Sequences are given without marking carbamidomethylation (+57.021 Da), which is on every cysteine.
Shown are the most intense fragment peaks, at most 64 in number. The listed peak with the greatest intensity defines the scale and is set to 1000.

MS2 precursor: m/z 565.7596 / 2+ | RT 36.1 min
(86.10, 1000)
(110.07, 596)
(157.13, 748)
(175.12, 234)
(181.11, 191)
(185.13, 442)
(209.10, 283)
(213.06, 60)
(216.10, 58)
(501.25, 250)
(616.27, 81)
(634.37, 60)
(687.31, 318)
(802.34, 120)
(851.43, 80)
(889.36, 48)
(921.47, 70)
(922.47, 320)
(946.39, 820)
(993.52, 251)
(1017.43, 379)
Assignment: LAGSDADYYR (prob. 0.99)
Formula: C49H71N13O18; Monoisotopic mass: 1129.5040 Da; Mass error: +0.6 ppm; Explained intensity: 70%; Protein match: Catalase (NMQ05_17620, A0ACD4B5A3); Position in protein: 231-240; Residues the ladder does not order: none
Peaks accounted for:
(86.10, 1000) immonium L/I
(110.07, 596) unknown
(157.13, 748) a2
(175.12, 234) y1
(181.11, 191) unknown
(185.13, 442) b2
(209.10, 283) unknown
(213.06, 60) unknown
(216.10, 58) internal-AGS
(501.25, 250) y3
(616.27, 81) y4
(634.37, 60) unknown
(687.31, 318) y5
(802.34, 120) y6
(851.43, 80) unknown
(889.36, 48) y7
(921.47, 70) unknown
(922.47, 320) unknown
(946.39, 820) y8
(993.52, 251) unknown
(1017.43, 379) y9

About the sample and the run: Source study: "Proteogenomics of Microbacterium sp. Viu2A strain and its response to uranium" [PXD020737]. The sample comes from Microbacterium sp. Recorded for this sample: strain: Viu2A. Proteolysis: trypsin. Spectrometer: Q Exactive HF.